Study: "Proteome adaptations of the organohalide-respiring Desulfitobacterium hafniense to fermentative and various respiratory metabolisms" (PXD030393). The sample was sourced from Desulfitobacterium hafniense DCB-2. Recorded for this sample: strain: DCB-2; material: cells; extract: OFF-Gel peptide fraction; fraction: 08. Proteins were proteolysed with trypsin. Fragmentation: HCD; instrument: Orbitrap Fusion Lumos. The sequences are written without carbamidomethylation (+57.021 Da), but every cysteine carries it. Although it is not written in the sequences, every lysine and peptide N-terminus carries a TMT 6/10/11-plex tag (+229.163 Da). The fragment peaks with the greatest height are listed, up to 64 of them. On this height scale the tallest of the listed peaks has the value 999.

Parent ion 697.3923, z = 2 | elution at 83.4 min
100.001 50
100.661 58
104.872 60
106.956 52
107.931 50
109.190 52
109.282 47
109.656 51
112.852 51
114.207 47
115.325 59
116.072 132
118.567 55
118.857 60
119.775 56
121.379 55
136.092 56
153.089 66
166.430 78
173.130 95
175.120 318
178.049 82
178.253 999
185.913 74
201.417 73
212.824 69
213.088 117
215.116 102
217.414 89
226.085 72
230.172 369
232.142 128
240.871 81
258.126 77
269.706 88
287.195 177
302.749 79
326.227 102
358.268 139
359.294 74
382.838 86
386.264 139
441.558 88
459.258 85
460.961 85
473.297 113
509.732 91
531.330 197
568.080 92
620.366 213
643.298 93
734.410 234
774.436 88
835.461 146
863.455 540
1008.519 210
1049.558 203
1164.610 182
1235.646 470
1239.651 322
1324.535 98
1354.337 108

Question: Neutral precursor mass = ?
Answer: 1392.770 Da [(m/z − 1.00728) × 2].

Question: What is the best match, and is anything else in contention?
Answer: GVSFNEVSIGR
Chance of being right: 99%

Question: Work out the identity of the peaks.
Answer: 175.120 -> y(1) | 215.116 -> y(2)-17 | 230.172 -> tag ion | 232.142 -> y(2) | 287.195 -> b(1) | 358.268 -> a(2) | 386.264 -> b(2) | 473.297 -> b(3) | 531.330 -> y(5) | 620.366 -> b(4) | 734.410 -> b(5) | 835.461 -> a(6) | 863.455 -> b(6) | 1008.519 -> y(9) | 1049.558 -> b(8)